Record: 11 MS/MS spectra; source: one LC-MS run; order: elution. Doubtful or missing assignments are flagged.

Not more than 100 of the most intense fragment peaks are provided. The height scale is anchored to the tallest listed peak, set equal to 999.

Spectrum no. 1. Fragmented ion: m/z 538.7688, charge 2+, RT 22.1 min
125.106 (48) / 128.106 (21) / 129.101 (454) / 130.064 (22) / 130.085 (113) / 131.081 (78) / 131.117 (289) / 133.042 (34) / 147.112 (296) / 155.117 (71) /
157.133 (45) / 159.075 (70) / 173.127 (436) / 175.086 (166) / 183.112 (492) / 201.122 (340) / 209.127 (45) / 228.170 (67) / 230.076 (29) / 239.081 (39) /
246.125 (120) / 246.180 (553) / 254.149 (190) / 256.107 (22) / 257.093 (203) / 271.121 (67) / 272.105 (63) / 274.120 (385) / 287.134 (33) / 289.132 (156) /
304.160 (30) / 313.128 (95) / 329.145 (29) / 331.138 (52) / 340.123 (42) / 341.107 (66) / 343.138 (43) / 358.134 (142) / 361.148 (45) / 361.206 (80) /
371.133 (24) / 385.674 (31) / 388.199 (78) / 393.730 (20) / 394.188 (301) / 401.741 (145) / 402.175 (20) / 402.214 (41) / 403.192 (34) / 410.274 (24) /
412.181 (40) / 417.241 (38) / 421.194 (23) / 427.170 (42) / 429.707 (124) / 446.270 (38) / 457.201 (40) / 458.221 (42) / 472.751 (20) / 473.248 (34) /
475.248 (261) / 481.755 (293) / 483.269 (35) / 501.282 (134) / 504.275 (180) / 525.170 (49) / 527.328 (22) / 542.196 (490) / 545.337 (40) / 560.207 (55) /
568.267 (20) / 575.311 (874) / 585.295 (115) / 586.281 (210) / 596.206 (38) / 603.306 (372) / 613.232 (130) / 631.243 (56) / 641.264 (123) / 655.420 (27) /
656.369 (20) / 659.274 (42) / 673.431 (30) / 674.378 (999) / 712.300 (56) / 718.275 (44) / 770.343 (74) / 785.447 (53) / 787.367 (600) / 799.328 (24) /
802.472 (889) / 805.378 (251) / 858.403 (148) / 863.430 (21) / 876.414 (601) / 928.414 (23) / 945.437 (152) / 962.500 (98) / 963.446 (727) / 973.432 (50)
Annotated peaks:
147.11 y1
246.18 y2
361.21 y3
475.25 y4
603.31 y5
805.38 y6
403.19 y6++
876.41 y7
963.45 y8
201.12 b2
129.10 y1-H2O
130.09 y1-NH3
228.17 y2-H2O
458.22 y4-NH3
585.30 y5-H2O
586.28 y5-NH3
787.37 y6-H2O
394.19 y6-H2O++
858.40 y7-H2O
429.71 y7-H2O++
945.44 y8-H2O
183.11 b2-H2O
254.15 b3-H2O
173.13 a2
131.08 internal-SA-CO
159.08 internal-SA
230.08 internal-ND
329.15 internal-NDV
331.14 internal-W[Oxidation]Q
343.14 internal-SAW[Oxidation]-H2O
358.13 internal-QND
361.15 internal-SAW[Oxidation]
402.18 internal-AW[Oxidation]Q
457.20 internal-QNDV
560.21 internal-W[Oxidation]QND
Assignment: LSAW[Oxidation]QNDVK (probable)
Bonds covered: 8 of 8
Taxon: Flavobacterium johnsoniae
Residues the ladder does not order: none

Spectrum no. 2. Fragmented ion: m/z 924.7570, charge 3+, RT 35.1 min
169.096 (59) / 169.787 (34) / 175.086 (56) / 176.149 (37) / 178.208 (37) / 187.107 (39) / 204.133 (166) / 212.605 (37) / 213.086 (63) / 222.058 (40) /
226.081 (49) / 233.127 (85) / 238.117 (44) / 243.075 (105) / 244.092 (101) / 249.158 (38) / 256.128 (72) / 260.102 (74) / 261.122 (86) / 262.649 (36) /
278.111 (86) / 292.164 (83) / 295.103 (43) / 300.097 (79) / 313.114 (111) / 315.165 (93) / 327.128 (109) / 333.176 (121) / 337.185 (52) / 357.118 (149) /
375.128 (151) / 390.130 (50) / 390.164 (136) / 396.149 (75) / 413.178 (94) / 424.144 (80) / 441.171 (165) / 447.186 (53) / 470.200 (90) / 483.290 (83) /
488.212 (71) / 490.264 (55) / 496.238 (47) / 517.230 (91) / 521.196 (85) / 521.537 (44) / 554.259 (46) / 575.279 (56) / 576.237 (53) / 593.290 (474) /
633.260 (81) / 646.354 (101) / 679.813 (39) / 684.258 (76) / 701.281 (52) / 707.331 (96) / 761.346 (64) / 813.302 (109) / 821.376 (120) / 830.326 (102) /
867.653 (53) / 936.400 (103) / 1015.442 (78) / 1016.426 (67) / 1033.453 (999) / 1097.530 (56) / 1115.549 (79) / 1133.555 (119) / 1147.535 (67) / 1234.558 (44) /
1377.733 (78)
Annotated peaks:
204.13 y2
333.18 y3
496.24 y4
593.29 y5
707.33 y6
821.38 y7
936.40 y8
1033.45 y9
517.23 y9++
260.10 b2
375.13 b3
488.21 b4
1133.56 b10
187.11 y2-NH3
315.17 y3-H2O
575.28 y5-H2O
1015.44 y9-H2O
1016.43 y9-NH3
357.12 b3-H2O
470.20 b4-H2O
633.26 b5-H2O
1115.55 b10-H2O
761.35 b13-H2O++
169.10 internal-PA
213.09 internal-PD
226.08 internal-NE-H2O
233.13 internal-PY-CO
238.12 internal-PAS-H2O
244.09 internal-NE
256.13 internal-PAS
261.12 internal-PY
278.11 internal-YN
292.16 internal-YK
327.13 internal-PDN
390.16 internal-PYE
441.17 internal-PDNN
447.19 internal-PYEG
701.28 internal-PDNNPY
Assignment: GW[Oxidation]DLYKPASVYNESLPDNNPYEGK (likely)

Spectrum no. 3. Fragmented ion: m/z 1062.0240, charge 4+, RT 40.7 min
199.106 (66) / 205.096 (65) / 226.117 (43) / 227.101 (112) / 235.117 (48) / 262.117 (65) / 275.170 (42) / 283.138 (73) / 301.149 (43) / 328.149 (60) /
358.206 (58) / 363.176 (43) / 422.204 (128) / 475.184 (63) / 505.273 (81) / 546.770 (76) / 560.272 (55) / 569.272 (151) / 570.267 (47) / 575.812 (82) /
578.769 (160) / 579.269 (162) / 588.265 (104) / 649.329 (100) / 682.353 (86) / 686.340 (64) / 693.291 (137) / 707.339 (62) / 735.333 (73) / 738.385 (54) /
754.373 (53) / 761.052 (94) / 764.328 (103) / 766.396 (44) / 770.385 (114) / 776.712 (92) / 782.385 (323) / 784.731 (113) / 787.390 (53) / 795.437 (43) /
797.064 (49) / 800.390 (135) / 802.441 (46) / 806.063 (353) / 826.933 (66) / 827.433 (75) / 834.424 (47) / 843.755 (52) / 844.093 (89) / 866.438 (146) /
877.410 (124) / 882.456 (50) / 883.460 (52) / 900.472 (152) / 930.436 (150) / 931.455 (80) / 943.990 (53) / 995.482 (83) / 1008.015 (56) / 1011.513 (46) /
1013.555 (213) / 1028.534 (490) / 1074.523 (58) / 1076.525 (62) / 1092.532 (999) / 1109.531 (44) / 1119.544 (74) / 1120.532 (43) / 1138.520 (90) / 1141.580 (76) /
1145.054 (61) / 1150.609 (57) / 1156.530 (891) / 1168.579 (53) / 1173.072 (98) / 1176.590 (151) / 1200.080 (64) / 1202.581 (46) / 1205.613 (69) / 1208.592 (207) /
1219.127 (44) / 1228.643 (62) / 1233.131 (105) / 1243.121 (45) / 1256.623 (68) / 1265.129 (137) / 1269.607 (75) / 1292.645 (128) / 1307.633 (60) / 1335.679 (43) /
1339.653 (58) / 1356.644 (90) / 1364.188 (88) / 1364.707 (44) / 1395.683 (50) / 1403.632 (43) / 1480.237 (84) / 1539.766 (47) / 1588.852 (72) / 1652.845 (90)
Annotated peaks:
275.17 y2
930.44 y7
1156.53 y9
578.77 y9++
1269.61 y10
1356.64 y11
686.34 b6
787.39 b7
900.47 b8
1013.56 b9
1150.61 b10
575.81 b10++
649.33 b11++
1539.77 b13
770.39 b13++
1652.85 b14
826.93 b14++
943.99 b16++
1008.02 b17++
1173.07 b20++
782.39 b20+++
1208.59 b21++
806.06 b21+++
1265.13 b22++
843.76 b22+++
1395.68 b25++
1138.52 y9-H2O
226.12 b2-NH3
882.46 b8-H2O
1588.85 b14-CH4SO
1200.08 b21-NH3++
1256.62 b22-NH3++
1480.24 b27-NH3++
199.11 internal-PE-CO
205.10 internal-FG
227.10 internal-PE
235.12 internal-PH
262.12 internal-FGG
301.15 internal-GGVS
328.15 internal-PET
363.18 internal-PHQ
693.29 internal-PHQTND
579.27 y9++ 13C
827.43 b14++ 13C
844.09 b22+++ 13C
883.46 b8-H2O 13C
Assignment: KNNSEITILHM[Oxidation]LELPHQTNDAIFGGVSIPETMLFM[Dioxidation]QK (possible); KNNSEITILHM[Oxidation]LELPHQTNDAIFGGVSIPETM[Dioxidation]LFMQK (unlikely)
The doubt is over which residue is modified.
Taxon: Flavobacterium johnsoniae

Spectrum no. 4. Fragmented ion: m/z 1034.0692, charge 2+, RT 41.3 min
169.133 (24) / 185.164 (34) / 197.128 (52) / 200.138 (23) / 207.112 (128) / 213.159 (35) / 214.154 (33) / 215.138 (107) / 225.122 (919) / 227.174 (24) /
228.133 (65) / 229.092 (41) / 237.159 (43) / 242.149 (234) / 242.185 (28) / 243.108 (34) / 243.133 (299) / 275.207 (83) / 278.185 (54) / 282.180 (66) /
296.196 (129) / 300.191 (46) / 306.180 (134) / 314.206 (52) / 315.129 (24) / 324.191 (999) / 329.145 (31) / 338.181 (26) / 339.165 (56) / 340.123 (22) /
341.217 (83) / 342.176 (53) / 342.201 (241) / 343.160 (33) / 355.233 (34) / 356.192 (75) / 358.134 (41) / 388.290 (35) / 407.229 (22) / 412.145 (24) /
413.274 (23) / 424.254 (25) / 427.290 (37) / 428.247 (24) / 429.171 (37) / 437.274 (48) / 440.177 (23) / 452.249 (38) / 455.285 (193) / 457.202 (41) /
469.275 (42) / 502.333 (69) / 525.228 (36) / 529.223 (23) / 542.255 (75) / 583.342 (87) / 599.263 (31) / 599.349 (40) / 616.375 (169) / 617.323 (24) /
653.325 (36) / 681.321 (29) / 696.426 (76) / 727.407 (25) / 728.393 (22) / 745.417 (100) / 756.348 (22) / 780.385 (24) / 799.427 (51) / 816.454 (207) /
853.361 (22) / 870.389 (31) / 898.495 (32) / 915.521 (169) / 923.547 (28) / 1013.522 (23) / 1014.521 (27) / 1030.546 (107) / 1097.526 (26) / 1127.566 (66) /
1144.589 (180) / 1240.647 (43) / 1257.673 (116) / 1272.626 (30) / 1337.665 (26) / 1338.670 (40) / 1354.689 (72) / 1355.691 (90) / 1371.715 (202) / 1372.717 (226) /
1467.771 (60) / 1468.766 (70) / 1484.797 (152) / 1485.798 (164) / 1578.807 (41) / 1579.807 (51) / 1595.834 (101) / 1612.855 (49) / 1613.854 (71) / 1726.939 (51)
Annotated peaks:
275.21 y2
388.29 y3
502.33 y4
616.38 y5
745.42 y6
816.45 y7
915.52 y8
1030.55 y9
1144.59 y10
1257.67 y11
1371.72 y12
1484.80 y13
1612.86 y14
243.13 b2
342.20 b3
455.29 b4
583.34 b5
696.43 b6
923.55 b8
599.35 y5-NH3
727.41 y6-H2O
728.39 y6-NH3
799.43 y7-NH3
898.50 y8-NH3
1013.52 y9-NH3
1127.57 y10-NH3
1240.65 y11-NH3
1354.69 y12-NH3
1467.77 y13-NH3
1595.83 y14-NH3
225.12 b2-H2O
324.19 b3-H2O
437.27 b4-H2O
215.14 a2
314.21 a3
427.29 a4
185.16 internal-VI-CO
200.14 internal-LN-CO
213.16 internal-VI
214.15 internal-IQ-CO
228.13 internal-LN
229.09 internal-NN
242.15 internal-IQ
242.19 internal-LK
282.18 internal-SVI-H2O
300.19 internal-SVI
315.13 internal-AEN
329.15 internal-NDV
340.12 internal-ENN-H2O
341.22 internal-VIQ
342.18 internal-NLN
343.16 internal-LND
355.23 internal-IQL
356.19 internal-QLN
358.13 internal-ENN
428.25 internal-SVIQ
429.17 internal-AENN
457.20 internal-NLND
469.28 internal-IQLN
1014.52 y9-NH3 13C
1355.69 y12-NH3 13C
1372.72 y12 13C
1468.77 y13-NH3 13C
1485.80 y13 13C
1613.85 y14 13C
Assignment: [Acetyl]-ISVIQLNLNDVAENNLKK (probable)
Bonds covered: 15 of 17
Taxon: Flavobacterium johnsoniae
Residues the ladder does not order: I1-S2

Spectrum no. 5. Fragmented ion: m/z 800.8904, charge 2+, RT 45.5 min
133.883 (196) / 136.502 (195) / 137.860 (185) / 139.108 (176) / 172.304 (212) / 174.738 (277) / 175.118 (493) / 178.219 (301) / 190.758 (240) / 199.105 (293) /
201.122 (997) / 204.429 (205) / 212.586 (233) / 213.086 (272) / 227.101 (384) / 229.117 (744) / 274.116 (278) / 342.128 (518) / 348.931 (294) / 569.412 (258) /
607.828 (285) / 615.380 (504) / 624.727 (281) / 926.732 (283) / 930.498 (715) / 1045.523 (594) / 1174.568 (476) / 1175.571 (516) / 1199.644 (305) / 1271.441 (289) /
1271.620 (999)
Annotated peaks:
175.12 y1
615.38 y5
930.50 y7
1045.52 y8
1174.57 y9
1271.62 y10
229.12 b2
201.12 a2
199.11 internal-TP
227.10 internal-PE
342.13 internal-PED
1175.57 y9 13C
Assignment: DLTPEDEWALLE[Methyl]R (probable)
Bonds covered: 7 of 12
Taxon: Flavobacterium johnsoniae
Residues the ladder does not order: D1-L2, E7-W8, A9-E12

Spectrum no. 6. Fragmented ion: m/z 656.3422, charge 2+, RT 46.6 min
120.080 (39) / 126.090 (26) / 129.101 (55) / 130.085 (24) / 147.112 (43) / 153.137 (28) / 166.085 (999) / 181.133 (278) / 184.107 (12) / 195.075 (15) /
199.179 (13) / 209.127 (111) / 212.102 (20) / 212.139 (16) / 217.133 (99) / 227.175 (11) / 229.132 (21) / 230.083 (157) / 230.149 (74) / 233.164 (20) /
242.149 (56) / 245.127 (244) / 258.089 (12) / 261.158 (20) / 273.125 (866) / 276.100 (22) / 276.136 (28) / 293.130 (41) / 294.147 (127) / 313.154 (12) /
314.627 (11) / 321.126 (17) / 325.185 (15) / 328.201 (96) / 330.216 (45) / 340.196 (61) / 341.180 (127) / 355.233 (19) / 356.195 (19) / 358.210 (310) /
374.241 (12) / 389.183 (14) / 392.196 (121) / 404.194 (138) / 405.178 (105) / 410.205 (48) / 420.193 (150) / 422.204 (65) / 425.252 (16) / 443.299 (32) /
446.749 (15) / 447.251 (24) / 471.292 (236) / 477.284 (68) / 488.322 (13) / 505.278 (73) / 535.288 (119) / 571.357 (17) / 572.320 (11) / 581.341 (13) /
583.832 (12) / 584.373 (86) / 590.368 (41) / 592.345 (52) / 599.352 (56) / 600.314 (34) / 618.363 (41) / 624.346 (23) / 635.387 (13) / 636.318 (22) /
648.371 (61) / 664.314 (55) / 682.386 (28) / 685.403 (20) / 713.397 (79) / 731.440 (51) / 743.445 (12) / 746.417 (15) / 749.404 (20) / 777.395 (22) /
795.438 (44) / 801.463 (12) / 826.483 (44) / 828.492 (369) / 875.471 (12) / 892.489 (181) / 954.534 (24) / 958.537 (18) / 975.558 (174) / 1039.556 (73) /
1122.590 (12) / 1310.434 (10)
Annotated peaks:
147.11 y1
294.15 y2
422.20 y3
535.29 y4
648.37 y5
795.44 y6
892.49 y7
446.75 y7++
1039.56 y8
273.13 b2
420.19 b3
664.31 b5
777.40 b6
129.10 y1-H2O
130.09 y1-NH3
230.15 y2-CH4SO
276.14 y2-H2O
404.19 y3-H2O
405.18 y3-NH3
471.29 y4-CH4SO
584.37 y5-CH4SO
731.44 y6-CH4SO
828.49 y7-CH4SO
875.47 y7-NH3
975.56 y8-CH4SO
245.13 a2
392.20 a3
636.32 a5
749.40 a6
624.35 prec-CH4SO++
355.23 internal-IIQ
358.21 internal-PFI
374.24 internal-FII
389.18 internal-IQM[Oxidation]
505.28 internal-FPFI
599.35 internal-PFIIQ
120.08 Imm-F
Assignment: [Acetyl]-VMFPFIIQM[Oxidation]K (probable)
Bonds covered: 8 of 9
Taxon: Flavobacterium johnsoniae
Residues the ladder does not order: V1-M2

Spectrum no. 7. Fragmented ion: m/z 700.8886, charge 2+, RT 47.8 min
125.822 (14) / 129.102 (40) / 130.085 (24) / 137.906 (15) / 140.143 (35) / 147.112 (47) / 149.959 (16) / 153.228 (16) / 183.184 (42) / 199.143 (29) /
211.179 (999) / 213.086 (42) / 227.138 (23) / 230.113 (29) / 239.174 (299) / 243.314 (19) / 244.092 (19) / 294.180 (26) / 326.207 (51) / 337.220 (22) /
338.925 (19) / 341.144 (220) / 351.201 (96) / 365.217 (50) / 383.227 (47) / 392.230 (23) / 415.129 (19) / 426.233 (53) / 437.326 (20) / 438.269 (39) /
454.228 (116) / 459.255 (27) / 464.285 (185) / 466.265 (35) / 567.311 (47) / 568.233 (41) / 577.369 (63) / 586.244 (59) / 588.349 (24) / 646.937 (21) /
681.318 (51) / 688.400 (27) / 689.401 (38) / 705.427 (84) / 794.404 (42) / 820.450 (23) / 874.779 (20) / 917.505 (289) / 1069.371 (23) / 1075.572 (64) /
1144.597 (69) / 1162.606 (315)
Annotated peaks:
147.11 y1
294.18 y2
351.20 y3
464.29 y4
577.37 y5
705.43 y6
820.45 y7
917.51 y8
459.26 y8++
1075.57 y10
1162.61 y11
239.17 b2
326.21 b3
383.23 b4
129.10 y1-H2O
130.09 y1-NH3
688.40 y6-NH3
1144.60 y11-H2O
365.22 b4-H2O
466.27 b5-H2O
211.18 a2
213.09 internal-PD
244.09 internal-DQ
341.14 internal-PDQ
454.23 internal-PDQI
567.31 internal-PDQIL
Assignment: [Delta:H(2)C(2)]-VLSGTPDQILGFK (likely)

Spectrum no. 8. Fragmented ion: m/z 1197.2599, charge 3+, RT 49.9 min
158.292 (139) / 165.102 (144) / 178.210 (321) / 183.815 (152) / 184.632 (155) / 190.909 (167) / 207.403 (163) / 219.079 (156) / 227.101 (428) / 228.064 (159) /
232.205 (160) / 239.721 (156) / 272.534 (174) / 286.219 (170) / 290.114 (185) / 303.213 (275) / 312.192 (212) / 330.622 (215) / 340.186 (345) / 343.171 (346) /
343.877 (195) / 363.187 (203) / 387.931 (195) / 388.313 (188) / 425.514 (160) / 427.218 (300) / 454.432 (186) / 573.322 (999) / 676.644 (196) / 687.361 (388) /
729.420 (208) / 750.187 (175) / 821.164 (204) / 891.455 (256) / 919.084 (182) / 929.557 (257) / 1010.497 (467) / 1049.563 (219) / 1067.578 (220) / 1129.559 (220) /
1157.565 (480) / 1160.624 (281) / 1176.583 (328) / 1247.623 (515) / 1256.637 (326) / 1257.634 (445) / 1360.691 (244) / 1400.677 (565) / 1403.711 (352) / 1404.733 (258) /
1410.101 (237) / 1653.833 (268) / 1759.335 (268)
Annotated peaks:
363.19 y3
573.32 y5
687.36 y6
891.46 y8
1176.58 y11
1247.62 y12
1360.69 y13
343.17 b3
1010.50 b10
1157.57 b11
1256.64 b12
1400.68 b14
1129.56 y22-H2O++
290.11 internal-AM[Oxidation]A
312.19 internal-PLT
340.19 internal-PEL
427.22 internal-SPEL
1257.63 b12 13C
Assignment: RADGNPNTLAFVGSPELVTAM[Oxidation]AIAGDLGFNPLTDK at M+1 (probable)
Bonds covered: 12 of 34
Taxon: Flavobacterium johnsoniae
Residues the ladder does not order: R1-D3, G4-A10, G13-S14, P15-A22, G25-L27, G28-F29, P31-L32, T33-K35

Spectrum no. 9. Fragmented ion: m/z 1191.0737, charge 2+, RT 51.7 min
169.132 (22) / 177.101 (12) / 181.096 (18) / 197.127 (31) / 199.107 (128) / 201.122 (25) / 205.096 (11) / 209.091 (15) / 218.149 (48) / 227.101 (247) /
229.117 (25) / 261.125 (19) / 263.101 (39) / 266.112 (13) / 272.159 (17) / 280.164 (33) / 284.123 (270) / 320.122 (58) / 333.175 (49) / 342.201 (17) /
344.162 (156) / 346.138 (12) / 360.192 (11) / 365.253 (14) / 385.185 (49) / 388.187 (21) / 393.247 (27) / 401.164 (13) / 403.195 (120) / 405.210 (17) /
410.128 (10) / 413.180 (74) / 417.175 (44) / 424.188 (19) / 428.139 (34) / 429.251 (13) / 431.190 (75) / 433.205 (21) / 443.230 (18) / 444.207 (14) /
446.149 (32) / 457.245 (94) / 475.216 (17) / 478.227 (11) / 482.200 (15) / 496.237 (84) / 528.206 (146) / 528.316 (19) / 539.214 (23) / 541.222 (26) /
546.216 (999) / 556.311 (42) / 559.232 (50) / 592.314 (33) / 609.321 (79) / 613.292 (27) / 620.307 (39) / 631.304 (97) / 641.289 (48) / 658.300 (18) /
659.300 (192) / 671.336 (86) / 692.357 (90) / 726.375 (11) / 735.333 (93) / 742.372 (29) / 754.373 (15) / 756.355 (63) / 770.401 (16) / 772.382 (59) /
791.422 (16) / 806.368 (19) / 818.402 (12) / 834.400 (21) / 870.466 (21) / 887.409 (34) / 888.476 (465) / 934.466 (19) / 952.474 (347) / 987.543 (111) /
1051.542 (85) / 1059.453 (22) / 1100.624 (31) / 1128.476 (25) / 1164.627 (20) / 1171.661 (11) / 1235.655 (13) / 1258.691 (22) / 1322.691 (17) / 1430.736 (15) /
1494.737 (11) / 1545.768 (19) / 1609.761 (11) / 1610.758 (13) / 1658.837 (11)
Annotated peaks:
218.15 y2
333.18 y3
496.24 y4
609.32 y5
756.36 y6
952.47 y8
1051.54 y9
1164.63 y10
1235.66 y11
1322.69 y12
1494.74 y14
1609.76 y15
227.10 b2
284.12 b3
431.19 b4
546.22 b5
659.30 b6
772.38 b7
887.41 b8
1059.45 b10
201.12 y2-NH3
478.23 y4-H2O
692.36 y6-CH4SO
791.42 y7-CH4SO
888.48 y8-CH4SO
934.47 y8-H2O
987.54 y9-CH4SO
1100.62 y10-CH4SO
1171.66 y11-CH4SO
1258.69 y12-CH4SO
1430.74 y14-CH4SO
1545.77 y15-CH4SO
209.09 b2-H2O
266.11 b3-H2O
413.18 b4-H2O
528.21 b5-H2O
641.29 b6-H2O
754.37 b7-H2O
1128.48 b11-H2O
199.11 a2
403.20 a4
631.30 a6
169.13 internal-VP-CO
177.10 internal-GF-CO
197.13 internal-VP
205.10 internal-GF
229.12 internal-DI
261.13 internal-M[Oxidation]L
263.10 internal-FD
272.16 internal-SAI
320.12 internal-GFD
342.20 internal-DII
344.16 internal-PVM[Oxidation]
360.19 internal-VM[Oxidation]L
401.16 internal-IDGD
424.19 internal-M[Oxidation]LY
433.21 internal-GFDI
443.23 internal-VPVM[Oxidation]
457.25 internal-PVM[Oxidation]L
539.21 internal-M[Oxidation]LYD
620.31 internal-PVM[Oxidation]LY
735.33 internal-PVM[Oxidation]LYD
1610.76 y15 13C
Assignment: [Delta:H(2)C(2)]-EAGFDIIDGDSAIVPVM[Oxidation]LYDAK (probable)
Bonds covered: 17 of 21
Taxon: Flavobacterium johnsoniae
Residues the ladder does not order: E1-A2, G9-D10, P15-V16, A21-K22

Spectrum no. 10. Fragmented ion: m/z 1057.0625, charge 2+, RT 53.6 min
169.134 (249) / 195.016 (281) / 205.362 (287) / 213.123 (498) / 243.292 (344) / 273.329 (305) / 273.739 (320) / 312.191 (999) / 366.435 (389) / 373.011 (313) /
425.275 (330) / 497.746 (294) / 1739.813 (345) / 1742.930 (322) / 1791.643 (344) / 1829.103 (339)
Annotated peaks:
213.12 b2
312.19 b3
425.28 b4
Assignment: [Delta:H(2)C(2)]-SVVIIEDIVDTGNTIEELK (unlikely)

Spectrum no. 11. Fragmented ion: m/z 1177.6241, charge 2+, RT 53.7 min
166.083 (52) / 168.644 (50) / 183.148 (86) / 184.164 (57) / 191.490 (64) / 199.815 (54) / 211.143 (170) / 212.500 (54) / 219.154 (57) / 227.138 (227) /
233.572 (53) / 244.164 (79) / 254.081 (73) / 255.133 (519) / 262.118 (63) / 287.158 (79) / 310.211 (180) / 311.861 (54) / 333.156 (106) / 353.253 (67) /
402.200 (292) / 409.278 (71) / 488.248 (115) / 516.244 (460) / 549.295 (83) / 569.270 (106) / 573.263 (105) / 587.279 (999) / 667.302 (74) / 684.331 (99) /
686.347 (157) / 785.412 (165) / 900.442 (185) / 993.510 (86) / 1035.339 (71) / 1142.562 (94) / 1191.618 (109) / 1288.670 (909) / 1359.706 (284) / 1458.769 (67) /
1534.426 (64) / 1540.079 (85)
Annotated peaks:
993.51 y8
1191.62 y10
1288.67 y11
1359.71 y12
1458.77 y13
255.13 b2
402.20 b3
516.24 b4
587.28 b5
684.33 b6
569.27 b5-H2O
667.30 b6-NH3
227.14 a2
488.25 a4
183.15 internal-PL-CO
211.14 internal-PL
262.12 internal-FN
310.21 internal-PLV
333.16 internal-FNA
409.28 internal-PLVV
573.26 internal-PPTYN
686.35 internal-PPTYNI
Assignment: [Delta:H(2)C(2)]-VEFNAPLVVAPPTYNIVDELK (probable)
Bonds covered: 10 of 20
Taxon: Flavobacterium johnsoniae
Residues the ladder does not order: V1-E2, L7-V8, P12-T13, Y14-K21

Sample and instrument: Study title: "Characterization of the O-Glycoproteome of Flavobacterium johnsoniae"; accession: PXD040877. Source organism: Flavobacterium johnsoniae UW101. Sample details: strain: UW101; material: soluble fraction; extract: SDS-PAGE gel bands, trypsin digest. Proteins were subjected to digestion with trypsin. Run on Orbitrap Fusion Lumos.